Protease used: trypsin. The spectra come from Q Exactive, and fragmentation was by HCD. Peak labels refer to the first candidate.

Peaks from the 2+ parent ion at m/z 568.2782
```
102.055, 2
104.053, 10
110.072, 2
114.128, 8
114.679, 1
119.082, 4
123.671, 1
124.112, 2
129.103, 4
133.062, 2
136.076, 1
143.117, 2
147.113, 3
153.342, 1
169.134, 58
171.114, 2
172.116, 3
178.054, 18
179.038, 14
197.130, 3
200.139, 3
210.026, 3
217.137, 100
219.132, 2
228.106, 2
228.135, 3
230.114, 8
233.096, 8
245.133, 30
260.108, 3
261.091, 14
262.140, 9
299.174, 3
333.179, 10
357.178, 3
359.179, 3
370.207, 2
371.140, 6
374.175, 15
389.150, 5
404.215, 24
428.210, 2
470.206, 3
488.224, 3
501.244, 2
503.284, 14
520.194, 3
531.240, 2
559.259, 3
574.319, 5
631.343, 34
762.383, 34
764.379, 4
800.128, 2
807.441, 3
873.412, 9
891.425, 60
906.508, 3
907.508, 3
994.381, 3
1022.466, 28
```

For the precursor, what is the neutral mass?
1134.542 Da. Working: subtract the proton mass 1.00728 from the m/z, then multiply by 2.

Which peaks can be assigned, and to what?
m/z 102.055: immonium E
m/z 104.053: immonium M
m/z 129.103: y1-H2O
m/z 143.117: int(AV-CO)
m/z 147.113: y1
m/z 171.114: int(AV)
m/z 217.137: a2
m/z 228.135: int(GAV)
m/z 233.096: int(ME-CO)
m/z 245.133: b2
m/z 260.108: int(MGA)
m/z 261.091: int(ME)
m/z 262.140: y2
m/z 299.174: int(GAVA)
m/z 333.179: y3
m/z 357.178: int(VAAD)
m/z 359.179: int(MGAV)
m/z 374.175: b3
m/z 389.150: int(EMGA)
m/z 404.215: y4
m/z 503.284: y5
m/z 574.319: y6
m/z 631.343: y7
m/z 762.383: y8
m/z 873.412: y9-H2O
m/z 891.425: y9
m/z 1022.466: y10

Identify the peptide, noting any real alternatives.
IMEMGAVAADK (confidence 99%)

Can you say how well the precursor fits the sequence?
Calc. m/z 568.2779, error +0.5 ppm.

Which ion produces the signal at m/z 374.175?
mz=374.175; ion=b3; description=the first 3 residues (IME), charge 1+